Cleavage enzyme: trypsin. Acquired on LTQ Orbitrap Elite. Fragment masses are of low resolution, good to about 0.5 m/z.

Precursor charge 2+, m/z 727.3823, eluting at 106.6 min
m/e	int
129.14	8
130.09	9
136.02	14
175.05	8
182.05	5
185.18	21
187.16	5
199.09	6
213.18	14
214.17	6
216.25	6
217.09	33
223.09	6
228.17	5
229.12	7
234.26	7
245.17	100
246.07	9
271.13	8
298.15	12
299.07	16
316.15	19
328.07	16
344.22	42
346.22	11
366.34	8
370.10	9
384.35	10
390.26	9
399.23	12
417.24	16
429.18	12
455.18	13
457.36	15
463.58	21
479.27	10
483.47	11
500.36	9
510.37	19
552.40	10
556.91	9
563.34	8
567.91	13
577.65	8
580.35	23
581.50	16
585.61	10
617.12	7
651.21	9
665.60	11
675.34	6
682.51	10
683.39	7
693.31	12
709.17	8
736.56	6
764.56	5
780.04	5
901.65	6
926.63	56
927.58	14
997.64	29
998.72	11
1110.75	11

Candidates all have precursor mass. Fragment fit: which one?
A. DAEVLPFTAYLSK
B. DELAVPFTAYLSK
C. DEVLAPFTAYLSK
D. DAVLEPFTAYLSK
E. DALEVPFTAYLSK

C, that is, DEVLAPFTAYLSK. Matching b and y ions: 8 for A, 8 for B, 11 for C, 8 for D and 9 for E.

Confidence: near certain, 99%
Peak labels:
129.14  y1-18
130.09  y1-17
136.02  immonium Y
216.25  y2-18
217.09  a2
228.17  b2-17
234.26  y2
245.17  b2
316.15  a3
344.22  b3
457.36  b4
500.36  a5
510.37  y4 or b5-18
682.51  y6
926.63  y8
927.58  y8 iso1
997.64  y9
998.72  y9 iso1
1110.75  y10